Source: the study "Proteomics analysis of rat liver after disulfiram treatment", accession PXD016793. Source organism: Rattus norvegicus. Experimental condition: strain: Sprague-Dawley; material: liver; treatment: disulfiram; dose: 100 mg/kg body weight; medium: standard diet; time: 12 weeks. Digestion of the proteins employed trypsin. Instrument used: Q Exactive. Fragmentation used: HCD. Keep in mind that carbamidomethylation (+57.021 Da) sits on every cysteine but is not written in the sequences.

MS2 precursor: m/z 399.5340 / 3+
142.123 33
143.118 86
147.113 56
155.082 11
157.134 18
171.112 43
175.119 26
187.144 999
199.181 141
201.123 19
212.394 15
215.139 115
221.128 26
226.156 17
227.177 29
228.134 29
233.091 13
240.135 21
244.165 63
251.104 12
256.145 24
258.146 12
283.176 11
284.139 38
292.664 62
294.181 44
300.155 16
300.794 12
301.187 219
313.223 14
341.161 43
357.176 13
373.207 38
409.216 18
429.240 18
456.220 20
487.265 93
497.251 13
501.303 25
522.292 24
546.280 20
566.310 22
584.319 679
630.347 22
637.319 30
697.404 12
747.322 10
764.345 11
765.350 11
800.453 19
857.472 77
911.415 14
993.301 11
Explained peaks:
175.12	y(1)
409.22	y(3)
546.28	y(4)
764.35	y(5)
911.42	y(6)
456.22	y(6)^2
747.32	y(5)-NH3
157.13	a(2)
First choice: LATFW[+31.9898]HYAR (confidence 0.40); else another sequence or form (confidence 0.60)
Measured neutral mass: 1195.580 Da